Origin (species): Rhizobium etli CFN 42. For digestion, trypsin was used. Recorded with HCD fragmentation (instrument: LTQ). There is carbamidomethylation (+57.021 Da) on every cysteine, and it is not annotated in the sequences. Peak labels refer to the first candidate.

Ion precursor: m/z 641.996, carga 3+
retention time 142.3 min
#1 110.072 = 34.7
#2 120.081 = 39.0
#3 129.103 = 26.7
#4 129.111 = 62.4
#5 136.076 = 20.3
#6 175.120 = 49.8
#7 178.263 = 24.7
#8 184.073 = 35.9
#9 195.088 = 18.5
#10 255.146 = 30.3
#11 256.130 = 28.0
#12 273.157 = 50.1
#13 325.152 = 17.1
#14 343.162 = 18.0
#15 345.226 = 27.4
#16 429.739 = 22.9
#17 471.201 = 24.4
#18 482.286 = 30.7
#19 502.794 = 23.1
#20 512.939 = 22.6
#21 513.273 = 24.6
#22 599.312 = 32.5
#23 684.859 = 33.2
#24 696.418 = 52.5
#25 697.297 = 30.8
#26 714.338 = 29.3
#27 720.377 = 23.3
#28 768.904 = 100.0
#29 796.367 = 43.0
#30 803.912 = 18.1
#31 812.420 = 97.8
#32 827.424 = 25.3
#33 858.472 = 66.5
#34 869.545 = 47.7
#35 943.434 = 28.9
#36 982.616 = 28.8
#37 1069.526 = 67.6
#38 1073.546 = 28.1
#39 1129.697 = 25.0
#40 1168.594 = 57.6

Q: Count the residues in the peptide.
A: 19 residues long.

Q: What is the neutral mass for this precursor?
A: 1922.966 Da, obtained as 3 × (m/z − 1.00728).

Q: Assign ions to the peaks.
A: 175.120: y1; 599.312: y5; 714.338: y6; 827.424: y7; 1069.526: y9; 1168.594: y10; 684.859: y12 2+; 720.377: y13 2+; 768.904: y14 2+; 812.420: y15 2+; 803.912: y15-NH3 2+; 184.073: b3-H2O; 256.130: SPA internal; 343.162: SPAS internal; 110.072: immonium H

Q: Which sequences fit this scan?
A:
1. GSGVSPASIVNQIDHMGVR	confident

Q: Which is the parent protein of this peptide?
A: Probable ABC transporter, permease protein (RHE_CH02349, Q2K7Q7), residues 164 to 182.